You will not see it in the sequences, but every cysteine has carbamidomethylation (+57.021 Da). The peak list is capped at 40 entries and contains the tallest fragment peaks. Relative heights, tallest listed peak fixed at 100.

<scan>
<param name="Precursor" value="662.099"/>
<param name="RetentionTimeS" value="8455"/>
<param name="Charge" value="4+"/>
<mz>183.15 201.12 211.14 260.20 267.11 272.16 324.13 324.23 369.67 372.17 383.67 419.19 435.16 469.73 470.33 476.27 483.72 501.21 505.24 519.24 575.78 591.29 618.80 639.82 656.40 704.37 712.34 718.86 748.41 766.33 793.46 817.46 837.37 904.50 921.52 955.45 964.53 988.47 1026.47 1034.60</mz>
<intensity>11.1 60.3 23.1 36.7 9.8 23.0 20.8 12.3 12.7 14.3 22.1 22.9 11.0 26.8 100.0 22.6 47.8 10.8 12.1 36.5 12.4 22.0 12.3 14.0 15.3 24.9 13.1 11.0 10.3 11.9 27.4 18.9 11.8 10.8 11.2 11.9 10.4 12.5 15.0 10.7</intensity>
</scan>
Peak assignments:
260.20 → y2
470.33 → y4
656.40 → y6
793.46 → y7
921.52 → y8
1034.60 → y9
748.41 → y13^2
201.12 → b2
272.16 → b3
483.72 → b9^2
519.24 → b10^2
575.78 → b11^2
639.82 → b13^2
704.37 → y12-17^2
183.15 → int PL-28
211.14 → int PL
267.11 → int HE
324.13 → int HAD
324.23 → int PLL
372.17 → int AYH
501.21 → int AYHE
Possible sequences: {"TVAYHEAGHAIAGWFLQHADPLLK": "99%"}
Modifications: none
Calculated monoisotopic mass: 2644.3550 Da
Share of listed intensity explained: 65%
Cleavages seen: 12 of 23
From protein: AFG3-like protein spg-7 (spg-7, Q9N3T5)
Organism: Caenorhabditis elegans
Likely also present: DANGFLIDGFPR, 2+, precursor 661.33. Ions: y4 476.27, y5 591.29, y7 817.46, y8 964.53

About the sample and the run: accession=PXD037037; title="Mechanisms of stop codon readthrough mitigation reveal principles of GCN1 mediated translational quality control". The study covers Caenorhabditis elegans and Homo sapiens. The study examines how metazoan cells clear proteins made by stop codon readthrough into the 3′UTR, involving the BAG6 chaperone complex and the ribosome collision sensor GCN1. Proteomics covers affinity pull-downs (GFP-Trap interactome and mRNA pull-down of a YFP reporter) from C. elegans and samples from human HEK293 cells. The sample was digested using trypsin. Instrument used: Q Exactive HF. Fragmentation used: HCD.